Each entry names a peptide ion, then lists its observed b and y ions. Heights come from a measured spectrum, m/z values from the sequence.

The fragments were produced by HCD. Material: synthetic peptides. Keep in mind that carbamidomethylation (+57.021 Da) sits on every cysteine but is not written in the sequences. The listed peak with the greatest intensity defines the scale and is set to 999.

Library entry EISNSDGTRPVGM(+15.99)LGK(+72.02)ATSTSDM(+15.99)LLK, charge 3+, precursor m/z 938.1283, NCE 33
147.113 750 y1
187.144 154 y3^2
243.134 346 b2
260.197 306 y2
330.166 194 b3
373.281 138 y3
520.316 234 y4
722.375 415 y6
823.423 359 y7
910.455 380 y8
960.438 162 b9
1011.503 999 y9
1082.540 783 y10
1156.559 202 b11
1185.088 170 y22^2
1277.094 197 b24^2
1282.656 180 y11
1285.625 419 y24^2
1339.677 256 y12
1530.722 216 b15

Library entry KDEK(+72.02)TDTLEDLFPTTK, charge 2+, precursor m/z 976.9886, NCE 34
147.113 107 y1
244.129 86 b2
248.160 243 y2
349.208 107 y3
373.172 58 b3
446.261 999 y4
573.288 88 b4
593.329 152 y5
624.286 17 b10^2
674.336 51 b5
680.828 10 b11^2
706.413 90 y6
789.362 112 b6
821.440 58 y7
890.410 57 b7
950.483 67 y8
1003.494 73 b8
1063.567 36 y9
1132.537 55 b9
1164.615 48 y10
1247.564 197 b10
1279.642 63 y11
1360.648 122 b11
1380.689 85 y12
1507.716 120 b12
1580.805 21 y13
1709.848 14 y14
1824.875 28 y15

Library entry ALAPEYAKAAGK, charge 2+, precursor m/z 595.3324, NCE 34
147.113 41 y1
185.128 19 b2
204.134 110 y2
256.166 999 b3
275.171 121 y3
353.218 19 b4
934.499 321 y9

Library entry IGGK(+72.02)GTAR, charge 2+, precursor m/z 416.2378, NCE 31
171.113 205 b2
175.119 55 y1
228.134 37 b3
246.156 33 y2
302.674 67 y5^2
331.185 65 y6^2
347.204 37 y3
359.696 80 y7^2
404.225 397 y4
428.250 22 b4
485.272 3 b5
586.320 2 b6
604.341 71 y5
657.357 1 b7
661.363 341 y6
718.384 999 y7

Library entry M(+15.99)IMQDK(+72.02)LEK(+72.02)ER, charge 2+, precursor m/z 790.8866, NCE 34
175.119 858 y1
261.127 880 b2
304.162 274 y2
392.167 351 b3
504.278 354 y3
633.320 560 y4
746.404 429 y5
946.520 597 y6
1061.547 799 y7
1189.606 794 y8
1320.646 999 y9